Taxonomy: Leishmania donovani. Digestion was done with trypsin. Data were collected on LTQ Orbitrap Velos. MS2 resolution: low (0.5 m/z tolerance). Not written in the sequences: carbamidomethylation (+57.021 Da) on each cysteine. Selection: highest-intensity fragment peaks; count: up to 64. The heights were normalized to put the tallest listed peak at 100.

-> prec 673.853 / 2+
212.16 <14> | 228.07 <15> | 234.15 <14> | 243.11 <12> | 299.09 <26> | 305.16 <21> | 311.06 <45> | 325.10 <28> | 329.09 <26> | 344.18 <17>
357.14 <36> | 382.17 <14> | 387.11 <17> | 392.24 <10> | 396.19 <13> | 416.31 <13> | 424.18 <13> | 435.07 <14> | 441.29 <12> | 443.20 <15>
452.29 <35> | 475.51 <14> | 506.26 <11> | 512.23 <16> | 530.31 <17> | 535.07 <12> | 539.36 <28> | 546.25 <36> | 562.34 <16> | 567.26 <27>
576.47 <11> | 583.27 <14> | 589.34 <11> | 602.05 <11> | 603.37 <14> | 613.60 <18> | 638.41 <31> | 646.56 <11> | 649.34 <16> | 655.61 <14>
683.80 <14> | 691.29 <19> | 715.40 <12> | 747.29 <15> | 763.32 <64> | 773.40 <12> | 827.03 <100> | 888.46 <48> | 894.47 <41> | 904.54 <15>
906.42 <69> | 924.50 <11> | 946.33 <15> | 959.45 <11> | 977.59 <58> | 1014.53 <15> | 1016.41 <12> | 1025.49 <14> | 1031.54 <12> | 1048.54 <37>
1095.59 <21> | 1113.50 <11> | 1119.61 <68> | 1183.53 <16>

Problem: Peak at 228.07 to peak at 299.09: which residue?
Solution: The spacing of 71.02 matches alanine (A), whose residue mass is 71.04.

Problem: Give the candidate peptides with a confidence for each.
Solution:
  LNAAAE[+14.0157]SNSGLASK: 0.90

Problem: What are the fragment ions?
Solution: 234.15 = y2, 305.16 = y3, 475.51 = y5, 562.34 = y6, 763.32 = y8, 382.17 = y8++, 906.42 = y9, 977.59 = y10, 1048.54 = y11, 1119.61 = y12, 228.07 = b2, 299.09 = b3, 441.29 = b5, 1113.50 = b12, 959.45 = y10-H2O, 424.18 = b5-NH3, 567.26 = b6-NH3, 1025.49 = b11-NH3, 1095.59 = b12-H2O, 1183.53 = b13-NH3

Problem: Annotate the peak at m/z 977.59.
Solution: It is y10 at m/z 977.59: the last 10 residues (AESNSGLASK), charge 1+.

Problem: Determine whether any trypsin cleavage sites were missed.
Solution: None present.

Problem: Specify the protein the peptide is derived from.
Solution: Superoxide dismutase (FeSODB2, Q71S91), residues 40 to 53 (shared; other genes: 1).

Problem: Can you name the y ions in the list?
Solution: y2, y3, y5, y6, y8, y9, y10, y11 and y12.